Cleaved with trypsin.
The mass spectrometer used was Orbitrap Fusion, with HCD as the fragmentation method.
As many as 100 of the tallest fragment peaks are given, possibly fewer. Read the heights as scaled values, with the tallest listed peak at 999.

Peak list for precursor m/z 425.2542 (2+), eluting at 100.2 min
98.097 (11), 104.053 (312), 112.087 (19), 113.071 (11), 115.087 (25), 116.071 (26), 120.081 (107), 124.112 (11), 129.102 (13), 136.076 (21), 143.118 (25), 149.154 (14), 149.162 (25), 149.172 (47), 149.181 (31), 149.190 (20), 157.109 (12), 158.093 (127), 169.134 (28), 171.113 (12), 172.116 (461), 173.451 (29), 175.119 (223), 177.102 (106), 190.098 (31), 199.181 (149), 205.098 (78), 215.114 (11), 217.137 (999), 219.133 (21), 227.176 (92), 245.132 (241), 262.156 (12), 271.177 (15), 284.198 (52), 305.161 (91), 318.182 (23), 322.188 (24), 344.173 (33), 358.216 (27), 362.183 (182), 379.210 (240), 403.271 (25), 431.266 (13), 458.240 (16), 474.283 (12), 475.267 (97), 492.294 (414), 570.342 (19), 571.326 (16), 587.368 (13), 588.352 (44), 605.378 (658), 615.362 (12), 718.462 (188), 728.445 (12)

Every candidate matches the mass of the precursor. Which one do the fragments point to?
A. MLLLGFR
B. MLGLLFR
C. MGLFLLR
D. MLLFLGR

Option A.

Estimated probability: 99%
Ions assigned: 175.12 [y1], 322.19 [y2], 379.21 [y3], 492.29 [y4], 605.38 [y5], 718.46 [y6], 245.13 [b2], 358.22 [b3], 157.11 [y1-H2O], 158.09 [y1-NH3], 305.16 [y2-NH3], 362.18 [y3-NH3], 474.28 [y4-H2O], 475.27 [y4-NH3], 588.35 [y5-NH3], 217.14 [a2], 143.12 [internal LG-CO], 171.11 [internal LG], 177.10 [internal GF-CO], 199.18 [internal LL-CO], 205.10 [internal GF], 227.18 [internal LL], 284.20 [internal LLG], 318.18 [internal LGF], 431.27 [internal LLGF], 104.05 [immonium M], 112.09 [immonium R-NH3], 120.08 [immonium F]